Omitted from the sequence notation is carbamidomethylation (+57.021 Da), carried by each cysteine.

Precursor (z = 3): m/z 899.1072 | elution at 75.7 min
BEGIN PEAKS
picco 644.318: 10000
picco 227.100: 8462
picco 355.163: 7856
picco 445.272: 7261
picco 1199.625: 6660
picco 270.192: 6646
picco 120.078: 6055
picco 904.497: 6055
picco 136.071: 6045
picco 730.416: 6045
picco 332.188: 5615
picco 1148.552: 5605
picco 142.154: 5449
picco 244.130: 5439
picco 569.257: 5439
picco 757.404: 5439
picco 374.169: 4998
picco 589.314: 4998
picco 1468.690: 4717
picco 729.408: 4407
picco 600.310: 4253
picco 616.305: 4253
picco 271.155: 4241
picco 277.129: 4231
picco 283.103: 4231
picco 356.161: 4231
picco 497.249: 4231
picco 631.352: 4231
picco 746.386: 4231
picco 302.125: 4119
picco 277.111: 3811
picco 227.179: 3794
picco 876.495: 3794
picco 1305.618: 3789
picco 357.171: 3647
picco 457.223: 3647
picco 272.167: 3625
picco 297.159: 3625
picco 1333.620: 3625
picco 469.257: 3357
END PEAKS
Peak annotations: imm. F = 120.078, b(3) = 271.155, y(3) = 332.188, internal PEQ = 355.163, internal PEF-H2O = 356.161, internal PEF = 374.169, y(4) = 445.272, a(5) = 469.257, b(5) = 497.249, internal PEQVD = 569.257, y(10)++ = 600.310, y(5) = 631.352, b(6) = 644.318, a(7) = 729.408, y(6) = 746.386, b(7) = 757.404, b(10) = 1148.552, y(10) = 1199.625, b(12) = 1333.620
Leading candidate: GGRPEFIFEDGQYPEQVDWIGQK
Reliability: 99%
PTMs: none
Elemental formula: C123H175N31O38
Intensity explained: 50%
Bond coverage: 11 of 22
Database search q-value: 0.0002

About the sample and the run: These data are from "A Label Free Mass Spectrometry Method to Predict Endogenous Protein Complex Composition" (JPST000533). organism=Arabidopsis thaliana. Protein correlation profiling of native soluble leaf extracts from Arabidopsis to predict the composition of endogenous protein complexes. RuBisCO-depleted cytosol-enriched extracts from two biological replicates were separated by size exclusion and ion exchange chromatography, and each fraction was analysed by label-free LC-MS/MS; elution profiles were clustered to predict complexes. Proteolysis: trypsin.